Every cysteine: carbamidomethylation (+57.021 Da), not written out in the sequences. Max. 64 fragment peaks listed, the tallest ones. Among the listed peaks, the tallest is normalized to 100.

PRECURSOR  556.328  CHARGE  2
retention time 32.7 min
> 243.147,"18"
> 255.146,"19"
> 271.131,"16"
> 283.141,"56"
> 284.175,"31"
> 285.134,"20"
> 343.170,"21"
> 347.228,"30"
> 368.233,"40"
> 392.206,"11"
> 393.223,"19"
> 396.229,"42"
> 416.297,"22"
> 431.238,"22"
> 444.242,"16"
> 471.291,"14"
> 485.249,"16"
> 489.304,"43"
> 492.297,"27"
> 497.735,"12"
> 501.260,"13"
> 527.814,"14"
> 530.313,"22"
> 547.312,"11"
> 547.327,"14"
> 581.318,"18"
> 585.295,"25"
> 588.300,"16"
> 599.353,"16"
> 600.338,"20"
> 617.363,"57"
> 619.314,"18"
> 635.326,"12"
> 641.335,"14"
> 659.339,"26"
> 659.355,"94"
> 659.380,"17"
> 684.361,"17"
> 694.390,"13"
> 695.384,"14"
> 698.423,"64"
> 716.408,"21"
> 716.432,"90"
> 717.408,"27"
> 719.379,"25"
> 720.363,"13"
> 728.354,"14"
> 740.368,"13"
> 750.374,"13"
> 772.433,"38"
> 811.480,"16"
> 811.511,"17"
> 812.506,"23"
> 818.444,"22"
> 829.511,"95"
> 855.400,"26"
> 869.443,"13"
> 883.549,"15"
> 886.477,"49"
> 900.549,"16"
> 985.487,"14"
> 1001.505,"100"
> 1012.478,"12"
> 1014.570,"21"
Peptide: GAT[Dehydrated]ALVQAATVK
Confidence: 90%
Formula: C49H86N14O15
Calculated monoisotopic mass: 1110.6397 Da
Order not shown by the fragments: T10-K12
What each peak is:
347.228,y3
489.304,y5
617.363,y6
716.432,y7
829.511,y8
900.549,y9
492.297,y10++
527.814,y11++
283.141,b4
396.229,b5
694.390,b8
471.291,y5-H2O
599.353,y6-H2O
600.338,y6-NH3
698.423,y7-H2O
811.511,y8-H2O
255.146,a4
368.233,a5
547.327,precursor-H2O++

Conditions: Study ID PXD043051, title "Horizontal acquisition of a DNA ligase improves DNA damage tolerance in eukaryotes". The material is from Adineta vaga. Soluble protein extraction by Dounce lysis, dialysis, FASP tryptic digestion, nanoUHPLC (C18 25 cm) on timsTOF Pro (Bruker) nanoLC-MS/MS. Recorded for this sample: material: whole animal soluble protein extract. The peptides result from digestion with trypsin. These spectra were measured on timsTOF Pro.